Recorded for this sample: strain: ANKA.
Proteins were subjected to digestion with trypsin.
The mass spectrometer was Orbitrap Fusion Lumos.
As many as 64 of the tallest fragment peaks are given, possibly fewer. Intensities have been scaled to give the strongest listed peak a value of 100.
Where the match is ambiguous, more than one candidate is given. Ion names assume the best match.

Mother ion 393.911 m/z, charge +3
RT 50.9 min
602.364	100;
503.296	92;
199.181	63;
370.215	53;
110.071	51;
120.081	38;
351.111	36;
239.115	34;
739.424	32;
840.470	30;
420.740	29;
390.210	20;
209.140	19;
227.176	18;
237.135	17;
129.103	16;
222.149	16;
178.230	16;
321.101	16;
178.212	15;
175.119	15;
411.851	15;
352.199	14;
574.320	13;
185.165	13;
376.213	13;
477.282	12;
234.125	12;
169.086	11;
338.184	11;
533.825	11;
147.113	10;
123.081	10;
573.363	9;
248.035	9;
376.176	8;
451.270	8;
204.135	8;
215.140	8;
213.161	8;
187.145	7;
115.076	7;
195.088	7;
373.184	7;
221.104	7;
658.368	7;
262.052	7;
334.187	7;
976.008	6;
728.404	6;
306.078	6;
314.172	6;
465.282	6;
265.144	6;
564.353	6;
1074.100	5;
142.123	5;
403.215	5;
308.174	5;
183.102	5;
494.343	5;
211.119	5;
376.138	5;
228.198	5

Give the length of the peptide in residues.
The peptide is 10 residues long.

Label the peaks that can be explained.
175.119	y1 +R
390.210	y3 +TN
503.296	y4 +L
602.364	y5 +V
739.424	y6 +H
370.215	y6++
840.470	y7 +T
420.740	y7++
477.282	y8++ +L
533.825	y9++ +L
227.176	b2 +IL
373.184	y3-NH3
199.181	a2
185.165	internal VL-CO
187.145	internal LT-CO
209.140	internal HV-CO
211.119	internal TH-CO
213.161	internal VL
215.140	internal LT
221.104	internal TH-H2O
237.135	internal HV
239.115	internal TH
334.187	internal LTH-H2O
338.184	internal THV
352.199	internal LTH
451.270	internal LTHV
465.282	internal LLTH
110.071	immonium H

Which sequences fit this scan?
- ILLTHVLTNR, 0.99

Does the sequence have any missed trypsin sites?
Zero.